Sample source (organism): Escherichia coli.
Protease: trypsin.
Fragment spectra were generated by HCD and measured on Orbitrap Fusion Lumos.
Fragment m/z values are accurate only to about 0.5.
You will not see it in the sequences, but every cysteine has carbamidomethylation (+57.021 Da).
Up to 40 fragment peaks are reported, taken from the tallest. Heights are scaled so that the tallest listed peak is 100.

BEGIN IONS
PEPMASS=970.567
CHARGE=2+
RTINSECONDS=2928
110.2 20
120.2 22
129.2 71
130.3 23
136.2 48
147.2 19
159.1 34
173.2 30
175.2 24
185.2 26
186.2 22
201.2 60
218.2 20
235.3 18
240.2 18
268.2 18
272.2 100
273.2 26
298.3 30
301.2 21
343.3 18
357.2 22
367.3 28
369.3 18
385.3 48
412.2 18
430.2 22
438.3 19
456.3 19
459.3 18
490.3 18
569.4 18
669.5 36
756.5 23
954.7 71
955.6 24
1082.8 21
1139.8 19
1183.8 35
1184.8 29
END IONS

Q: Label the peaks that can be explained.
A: y1 147.2; y2 218.2; y5 459.3; y7 669.5; y8 756.5; y10 954.7; y11 1082.8; y12 1139.8; b2 201.2; b3 272.2; b4 385.3; b6 569.4; b12 1184.8; y1-H2O 129.2; b4-H2O 367.3; a2 173.2; a4 357.2; y10 13C 955.6

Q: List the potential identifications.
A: SIALLAMTGKPTSPLGLAAK
Conf.: 0.98

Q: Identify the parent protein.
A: Arabinose 5-phosphate isomerase GutQ (gutQ, Q8X4S5), residues 116 to 135.

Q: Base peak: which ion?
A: The peak at m/z 272.2 is the ion b3, which here means the first 3 residues (SIA), charge 1+.

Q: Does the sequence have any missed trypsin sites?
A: No, none.

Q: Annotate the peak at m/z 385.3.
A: What appears at m/z 385.3 is b4, namely the first 4 residues (SIAL), charge 1+.